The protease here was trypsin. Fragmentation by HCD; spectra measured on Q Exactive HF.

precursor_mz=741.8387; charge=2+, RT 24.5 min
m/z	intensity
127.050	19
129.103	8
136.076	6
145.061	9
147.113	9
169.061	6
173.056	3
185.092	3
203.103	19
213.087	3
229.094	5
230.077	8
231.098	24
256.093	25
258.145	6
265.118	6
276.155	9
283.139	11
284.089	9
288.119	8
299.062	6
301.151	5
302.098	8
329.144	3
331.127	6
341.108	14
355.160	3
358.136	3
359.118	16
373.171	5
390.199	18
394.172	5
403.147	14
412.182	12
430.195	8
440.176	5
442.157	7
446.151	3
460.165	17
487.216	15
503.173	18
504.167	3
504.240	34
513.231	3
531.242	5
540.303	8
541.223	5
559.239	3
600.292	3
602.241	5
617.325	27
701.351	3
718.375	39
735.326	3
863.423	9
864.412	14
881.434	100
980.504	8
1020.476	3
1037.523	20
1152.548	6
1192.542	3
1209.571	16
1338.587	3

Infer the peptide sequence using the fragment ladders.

For precursor m/z 741.8387 and charge 2+: neutral mass 1481.663 Da.

The y-ion series, read from the C-terminus, with a start of 19.018 (water plus a proton):
y1 147.113: +128.095 = K
y2 276.155: +129.042 = E
y3 390.199: +114.044 = N
y4 504.240: +114.041 = N
y5 617.325: +113.085 = L/I
y6 718.375: +101.050 = T
y7 881.434: +163.059 = Y
y8 980.504: +99.070 = V
y9 1037.523: +57.019 = G
y10 1152.548: +115.025 = D
y11 1209.571: +57.023 = G
Subtract the last y ion from the whole peptide (MH+): 273.10 = perhaps C(+57.02) + L/I, or S + W (order unknown)

The b ladder begins at 1.007 (a proton) and is read from the N-terminus:
b ion 145.061: +144.054 = perhaps G + S (order unknown)
b ion 331.127: +186.066 = perhaps W, or A + D, or E + G (order unknown)
b ion 446.151: +115.024 = D
b ion 503.173: +57.022 = G
b ion 602.241: +99.068 = V

Given the precursor mass, the b ion at 145.061 and the y ion at 1209.571 break bonds that are 129.05 apart: E

Result: [144.054 Da]EGDGVYTLNNEK, incomplete where a mass is shown. I and L are not distinguished.

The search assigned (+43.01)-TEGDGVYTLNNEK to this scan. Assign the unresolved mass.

(+43.01)-T accounts for the 144.054 gap (calc. 144.053).
The whole peptide comes to 1481.663 Da, against 1481.663 measured.

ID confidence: fairly confident, 90%
Interpreted peaks: 147.11 is y1 | 276.16 is y2 | 390.20 is y3 | 504.24 is y4 | 617.33 is y5 | 718.38 is y6 | 881.43 is y7 | 980.50 is y8 | 1037.52 is y9 | 1152.55 is y10 | 1209.57 is y11 | 145.06 is b1 | 331.13 is b3 | 446.15 is b4 | 503.17 is b5 | 602.24 is b6 | 129.10 is y1-H2O | 258.15 is y2-H2O | 373.17 is y3-NH3 | 487.22 is y4-NH3 | 600.29 is y5-NH3 | 701.35 is y6-NH3 | 863.42 is y7-H2O | 864.41 is y7-NH3 | 1192.54 is y11-NH3 | 256.09 is b2-H2O | 173.06 is internal GD | 229.09 is internal NN | 230.08 is internal GDG | 265.12 is internal YT | 284.09 is internal EGD-H2O | 302.10 is internal EGD | 329.14 is internal GDGV | 358.14 is internal NNE | 359.12 is internal EGDG | 136.08 is immonium Y